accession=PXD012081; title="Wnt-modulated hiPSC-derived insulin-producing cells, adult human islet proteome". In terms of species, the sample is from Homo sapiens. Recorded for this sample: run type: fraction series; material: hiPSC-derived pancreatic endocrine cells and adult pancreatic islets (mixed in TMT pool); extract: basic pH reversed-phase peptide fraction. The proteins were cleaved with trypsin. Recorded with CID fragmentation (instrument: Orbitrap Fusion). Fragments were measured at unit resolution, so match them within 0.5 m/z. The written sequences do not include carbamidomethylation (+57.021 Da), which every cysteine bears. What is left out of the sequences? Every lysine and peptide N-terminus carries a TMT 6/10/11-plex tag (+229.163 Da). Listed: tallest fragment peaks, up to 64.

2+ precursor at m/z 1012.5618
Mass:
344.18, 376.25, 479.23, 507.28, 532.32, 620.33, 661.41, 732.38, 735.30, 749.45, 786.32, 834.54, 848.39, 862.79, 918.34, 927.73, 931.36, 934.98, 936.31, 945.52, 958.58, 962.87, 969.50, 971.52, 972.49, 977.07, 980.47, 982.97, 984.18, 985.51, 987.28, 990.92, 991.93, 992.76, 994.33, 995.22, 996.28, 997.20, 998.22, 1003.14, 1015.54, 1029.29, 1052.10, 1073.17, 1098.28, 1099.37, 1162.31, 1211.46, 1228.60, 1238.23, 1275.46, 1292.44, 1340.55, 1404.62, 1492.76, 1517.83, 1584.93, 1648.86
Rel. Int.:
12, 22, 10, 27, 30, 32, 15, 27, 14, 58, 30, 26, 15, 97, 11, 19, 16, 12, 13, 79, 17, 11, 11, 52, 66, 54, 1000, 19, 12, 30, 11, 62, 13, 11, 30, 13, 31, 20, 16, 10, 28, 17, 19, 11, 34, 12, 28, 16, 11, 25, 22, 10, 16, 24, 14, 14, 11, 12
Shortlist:
1) NYIEIM(ox)PSVAEGVK (prob. 99%)
Precursor error: +1.2 ppm; Backbone bonds with an ion: 7 of 13; From protein: Proto-oncogene Wnt-3 (WNT3, P56703); Position in protein: 61-74; Taxon: Homo sapiens
Ion assignments: {"y1": 376.25, "y3": 532.32, "y4": 661.41, "y8": 1015.54, "y11": 1404.62, "b2": 507.28, "b3": 620.33, "b4": 749.45, "b9-NH3": 1275.46, "a5": 834.54}